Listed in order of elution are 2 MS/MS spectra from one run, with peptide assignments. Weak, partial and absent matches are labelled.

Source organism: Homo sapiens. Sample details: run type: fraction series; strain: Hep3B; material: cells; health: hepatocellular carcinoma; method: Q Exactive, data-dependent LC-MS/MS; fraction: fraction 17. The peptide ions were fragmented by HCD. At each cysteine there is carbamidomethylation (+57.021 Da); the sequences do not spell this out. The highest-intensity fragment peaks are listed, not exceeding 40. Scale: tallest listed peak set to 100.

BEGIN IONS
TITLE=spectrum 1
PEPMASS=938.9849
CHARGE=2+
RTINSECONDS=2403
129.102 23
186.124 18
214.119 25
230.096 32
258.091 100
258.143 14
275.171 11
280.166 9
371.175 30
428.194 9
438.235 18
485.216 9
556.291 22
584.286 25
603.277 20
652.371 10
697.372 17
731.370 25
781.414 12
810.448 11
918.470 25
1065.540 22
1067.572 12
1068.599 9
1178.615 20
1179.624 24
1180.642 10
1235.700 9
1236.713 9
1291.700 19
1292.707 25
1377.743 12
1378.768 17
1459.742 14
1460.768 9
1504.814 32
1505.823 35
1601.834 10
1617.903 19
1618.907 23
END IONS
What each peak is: y2 at 275.17 | y3 at 438.24 | y5 at 652.37 | y6 at 781.41 | y7 at 918.47 | y8 at 1065.54 | y9 at 1178.62 | y10 at 1291.70 | y13 at 1504.81 | y14 at 1617.90 | b14 at 1601.83 | y1-H2O at 129.10 | y2-NH3 at 258.14 | int GGV at 214.12 | y9 13C at 1179.62 | y10 13C at 1292.71 | y13 13C at 1505.82 | y14 13C at 1618.91
Proposed sequence: (+43.01)-QSIGGVILFHETLYQK selected as M+1 [65%]; alternatively (+43.01)-Q(+0.98)SIGGVILFHETLYQK [25%]
Deamidation and a 13C precursor both add about 1 Da.

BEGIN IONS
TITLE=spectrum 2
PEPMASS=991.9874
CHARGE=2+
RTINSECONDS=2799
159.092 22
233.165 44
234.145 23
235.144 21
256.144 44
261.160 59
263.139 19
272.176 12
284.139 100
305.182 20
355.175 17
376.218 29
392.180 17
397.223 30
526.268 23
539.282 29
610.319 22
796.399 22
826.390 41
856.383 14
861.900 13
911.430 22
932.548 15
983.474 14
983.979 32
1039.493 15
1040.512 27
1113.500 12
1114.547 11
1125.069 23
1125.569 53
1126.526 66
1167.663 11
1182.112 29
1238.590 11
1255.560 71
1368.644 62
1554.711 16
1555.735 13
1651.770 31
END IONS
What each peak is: y2 at 234.15 | y3 at 305.18 | y4 at 376.22 | y5 at 539.28 | y6 at 610.32 | y7 at 796.40 | y8 at 911.43 | y9 at 1039.49 | y10 at 1126.53 | y11 at 1255.56 | y12 at 1368.64 | y13 at 1554.71 | y14 at 1651.77 | y14(2+) at 826.39 | b2 at 261.16 | a2 at 233.17 | precursor-NH3(2+) at 983.47 | int PW-CO at 256.14 | int PW at 284.14 | int APW at 355.18 | int PWI at 397.22 | int PWIE at 526.27 | W immonium at 159.09 | precursor-NH3(2+) 13C at 983.98
Proposed sequence: FLAPWIESQDWAYAASK [99%]